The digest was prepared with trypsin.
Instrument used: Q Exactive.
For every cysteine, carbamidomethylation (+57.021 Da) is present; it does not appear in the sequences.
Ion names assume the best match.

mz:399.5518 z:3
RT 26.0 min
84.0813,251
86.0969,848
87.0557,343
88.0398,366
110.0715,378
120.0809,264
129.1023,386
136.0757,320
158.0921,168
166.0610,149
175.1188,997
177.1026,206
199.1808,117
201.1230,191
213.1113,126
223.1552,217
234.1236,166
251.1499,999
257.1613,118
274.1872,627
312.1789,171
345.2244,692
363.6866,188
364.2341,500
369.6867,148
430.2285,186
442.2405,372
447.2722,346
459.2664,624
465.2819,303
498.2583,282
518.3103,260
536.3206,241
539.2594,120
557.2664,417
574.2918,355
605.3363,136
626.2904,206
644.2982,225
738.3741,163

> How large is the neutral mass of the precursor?
The m/z less the proton mass (1.00728), all multiplied by 3, is 1195.634 Da.

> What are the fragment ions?
175.12 is y1+ +R, 274.19 is y2+ +V, 345.22 is y3+ +A, 459.27 is y4+ +N, 574.29 is y5+ +D, 251.15 is b2+ +LH, 364.23 is b3+ +L, 465.28 is b4+ +T, 536.32 is b5+ +A, 312.18 is b6++ +S, 738.37 is b7+ +D, 158.09 is y1-NH3+, 257.16 is y2-NH3+, 442.24 is y4-NH3+, 557.27 is y5-NH3+, 644.30 is y6-NH3+, 447.27 is b4-H2O+, 518.31 is b5-H2O+, 605.34 is b6-H2O+, 223.16 is a2+, 86.10 is imm. L/I, 87.06 is imm. N, 88.04 is imm. D, 110.07 is imm. H

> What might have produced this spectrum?
1) LHLTASDNAVR: 0.99

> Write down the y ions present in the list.
y1, y2, y3, y4 and y5.

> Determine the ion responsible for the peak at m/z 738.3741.
m/z 738.3741 corresponds to b7+, i.e. the first 7 residues (LHLTASD), charge 1+.

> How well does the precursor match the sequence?
The calculated m/z is 399.5509, so the error is +2.2 ppm.